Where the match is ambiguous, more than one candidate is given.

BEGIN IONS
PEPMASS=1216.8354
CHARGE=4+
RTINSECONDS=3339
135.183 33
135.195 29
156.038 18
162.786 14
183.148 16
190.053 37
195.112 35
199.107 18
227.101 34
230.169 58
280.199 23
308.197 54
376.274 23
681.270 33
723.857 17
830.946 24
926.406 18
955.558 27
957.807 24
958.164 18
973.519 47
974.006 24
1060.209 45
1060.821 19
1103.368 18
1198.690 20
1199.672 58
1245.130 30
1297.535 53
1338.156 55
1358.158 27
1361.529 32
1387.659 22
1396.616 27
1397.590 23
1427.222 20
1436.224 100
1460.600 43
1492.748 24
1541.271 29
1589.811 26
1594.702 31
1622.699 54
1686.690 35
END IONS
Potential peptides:
1. (+42.01)-M(+15.99)DTSENRPENEVPEPPLPVADQVSNDERPEGGAEEEEK(+229.16)K(+229.16): 90%
Modified residues: acetylation on the N-terminus, oxidation on M1, a TMT 6/10/11-plex tag on K38 and a TMT 6/10/11-plex tag on K39 | Intensity explained: 66% | Cleavages seen: 12 of 38 | Protein: Apoptotic chromatin condensation inducer in the nucleus (Acin1, Q9JIX8) | Residues: 774-812 | Neutral mass: 4863.312 Da
Peak identities:
  376.274 y1 +K(+229.16)
  830.946 y11^2+
  973.519 y13^2+ +ER
  1245.130 y18^2+
  1338.156 y20^2+ +AD
  1436.224 y22^2+ +PV
  957.807 y22^3+
  1492.748 y23^2+ +L
  1541.271 y24^2+ +P
  1589.811 y25^2+ +P
  1060.209 y25^3+
  190.053 b1 +(+42.01)-M(+15.99)
  1361.529 b11
  681.270 b11^2+
  1460.600 b12 +V
  1686.690 b14 +PE
  1427.222 y22-18^2+
  1297.535 b11-64
  1622.699 b14-64
  195.112 internal PP
  199.107 internal PE-28
  227.101 internal PE
  308.197 internal PPL
  230.169 intact tag

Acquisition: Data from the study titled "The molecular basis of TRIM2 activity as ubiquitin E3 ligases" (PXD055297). The study's record names Homo sapiens and Mus musculus. The sample: method: TMT isobaric labelling, high pH reversed-phase fractionation, nanoLC-MS/MS DDA; fraction: fraction 3. Protein digestion was performed with trypsin. The technique used to fragment the peptides was HCD.